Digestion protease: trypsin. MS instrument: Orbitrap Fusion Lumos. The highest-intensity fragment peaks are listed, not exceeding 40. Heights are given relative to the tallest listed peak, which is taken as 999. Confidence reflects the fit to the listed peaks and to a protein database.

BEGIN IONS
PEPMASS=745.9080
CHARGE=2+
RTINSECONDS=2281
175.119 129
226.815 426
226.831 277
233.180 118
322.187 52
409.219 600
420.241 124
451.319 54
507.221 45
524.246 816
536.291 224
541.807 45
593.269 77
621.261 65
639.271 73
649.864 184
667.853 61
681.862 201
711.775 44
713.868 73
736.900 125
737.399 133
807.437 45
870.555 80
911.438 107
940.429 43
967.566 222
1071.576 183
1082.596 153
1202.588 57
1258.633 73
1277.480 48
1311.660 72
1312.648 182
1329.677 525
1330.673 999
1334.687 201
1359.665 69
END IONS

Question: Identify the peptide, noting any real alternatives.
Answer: {"[+304.2071]-DK[+304.2071]N[+0.9840]DSFR": "99%"}

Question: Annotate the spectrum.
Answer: y1 at 175.12 | y2 at 322.19 | y3 at 409.22 | b1 at 420.24 | y4-NH3 at 507.22 | y4 at 524.25 | y6²⁺ at 536.29 | b4²⁺ at 541.81 | y5-H2O at 621.26 | y5 at 639.27 | p-H2O²⁺ at 736.90 | p-NH3²⁺ at 737.40 | b3 at 967.57 | y6 at 1071.58 | b4 at 1082.60

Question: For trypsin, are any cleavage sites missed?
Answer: 1; cleavage was missed after K2.

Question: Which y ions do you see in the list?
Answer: y1, y2, y3, y4, y5 and y6.

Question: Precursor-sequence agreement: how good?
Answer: Computed m/z 745.9084, giving -0.5 ppm error.

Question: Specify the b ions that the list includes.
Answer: b1, b3 and b4.